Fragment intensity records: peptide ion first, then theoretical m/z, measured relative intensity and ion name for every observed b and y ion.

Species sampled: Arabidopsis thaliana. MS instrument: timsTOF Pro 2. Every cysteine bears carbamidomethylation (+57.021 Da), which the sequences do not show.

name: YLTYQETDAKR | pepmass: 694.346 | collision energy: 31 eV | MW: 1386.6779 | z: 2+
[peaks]
(378.202,100) <b3+>
(590.326,41) <y5+>
(719.368,66) <y6+>
(847.427,61) <y7+>
(1010.490,49) <y8+>
(1111.538,21) <y9+>
//

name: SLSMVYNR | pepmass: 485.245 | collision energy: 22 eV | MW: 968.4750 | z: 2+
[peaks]
(288.155,29) <b3+>
(289.162,29) <y2+>
(419.196,35) <b4+>
(452.225,33) <y3+>
(551.294,49) <y4+>
(682.334,33) <y5+>
(769.366,100) <y6+>
//

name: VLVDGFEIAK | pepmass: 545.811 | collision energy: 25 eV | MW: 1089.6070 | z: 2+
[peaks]
(213.160,37) <b2+>
(312.228,24) <b3+>
(331.234,51) <y3+>
(427.255,30) <b4+>
(664.366,62) <y6+>
(779.393,37) <y7+>
(878.462,100) <y8+>
(991.546,54) <y9+>
//